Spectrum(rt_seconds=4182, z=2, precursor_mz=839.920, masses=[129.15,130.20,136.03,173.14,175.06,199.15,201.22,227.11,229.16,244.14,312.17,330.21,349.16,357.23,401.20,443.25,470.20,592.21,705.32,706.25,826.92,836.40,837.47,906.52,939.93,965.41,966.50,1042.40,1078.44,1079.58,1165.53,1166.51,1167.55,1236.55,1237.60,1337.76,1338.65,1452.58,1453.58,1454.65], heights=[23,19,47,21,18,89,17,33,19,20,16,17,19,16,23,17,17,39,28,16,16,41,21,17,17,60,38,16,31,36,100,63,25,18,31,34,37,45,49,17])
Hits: {"ILDTASLEMLNESSR": "99%"}
Modifications: none
Elemental formula: C69H119N19O27S
Calculated mass: 1677.8244 Da
Matched intensity: 63%
Bond coverage: 11 of 14
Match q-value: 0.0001
Neutral mass: 1677.825 Da
Order taken from the database: N11-E12
Annotation:
175.06 → y1
349.16 → y3
592.21 → y5
705.32 → y6
836.40 → y7
965.41 → y8
1078.44 → y9
1165.53 → y10
1236.55 → y11
1337.76 → y12
1452.58 → y13
227.11 → b2
443.25 → b4
244.14 → y2-18
199.15 → a2
706.25 → y6 13C
837.47 → y7 13C
966.50 → y8 13C
1166.51 → y10 13C
1453.58 → y13 13C

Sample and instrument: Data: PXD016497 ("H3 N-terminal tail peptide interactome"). In terms of species, the sample is from Xenopus laevis. The sample: material: egg extract; extract: biotinylated H3.3 N-terminal tail peptide pull-down, streptavidin beads. The digestion used trypsin. The mass spectrometer used was Orbitrap Fusion, with HCD as the fragmentation method. Fragments were measured at unit resolution, so match them within 0.5 m/z.